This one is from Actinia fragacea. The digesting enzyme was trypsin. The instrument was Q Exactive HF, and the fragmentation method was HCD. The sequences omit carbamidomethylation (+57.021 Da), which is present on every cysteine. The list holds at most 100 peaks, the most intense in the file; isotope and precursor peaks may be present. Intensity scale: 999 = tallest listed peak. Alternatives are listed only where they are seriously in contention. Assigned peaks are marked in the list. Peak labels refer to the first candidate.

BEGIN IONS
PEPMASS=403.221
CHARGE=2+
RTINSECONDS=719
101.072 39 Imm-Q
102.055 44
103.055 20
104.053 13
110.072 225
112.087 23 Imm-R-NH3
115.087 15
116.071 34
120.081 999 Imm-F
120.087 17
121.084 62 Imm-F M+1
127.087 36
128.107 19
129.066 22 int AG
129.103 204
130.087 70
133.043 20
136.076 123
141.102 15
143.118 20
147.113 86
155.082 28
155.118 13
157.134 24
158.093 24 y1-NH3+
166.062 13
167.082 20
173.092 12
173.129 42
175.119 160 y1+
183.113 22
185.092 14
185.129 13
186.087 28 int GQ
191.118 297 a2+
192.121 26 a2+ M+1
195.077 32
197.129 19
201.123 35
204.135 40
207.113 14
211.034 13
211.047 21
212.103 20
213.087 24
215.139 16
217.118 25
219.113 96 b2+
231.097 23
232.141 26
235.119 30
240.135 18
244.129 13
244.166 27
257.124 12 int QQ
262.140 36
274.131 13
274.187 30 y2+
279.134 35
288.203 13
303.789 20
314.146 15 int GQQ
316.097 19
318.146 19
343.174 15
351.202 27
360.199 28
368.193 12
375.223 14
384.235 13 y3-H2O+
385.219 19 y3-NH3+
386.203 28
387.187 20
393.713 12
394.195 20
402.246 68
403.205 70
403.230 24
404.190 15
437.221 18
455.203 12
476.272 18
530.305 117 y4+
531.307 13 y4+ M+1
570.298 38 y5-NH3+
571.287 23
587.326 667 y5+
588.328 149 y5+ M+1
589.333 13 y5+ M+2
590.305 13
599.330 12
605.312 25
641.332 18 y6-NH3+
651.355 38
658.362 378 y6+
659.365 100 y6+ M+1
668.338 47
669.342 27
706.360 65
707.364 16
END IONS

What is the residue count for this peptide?
The peptide is 7 residues long.

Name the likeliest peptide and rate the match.
FAGQQVR (prob. 0.98)

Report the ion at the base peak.
You are looking at Imm-F at m/z 120.081, which corresponds to the immonium ion of phenylalanine.

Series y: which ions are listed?
y1, y2, y4, y5 and y6.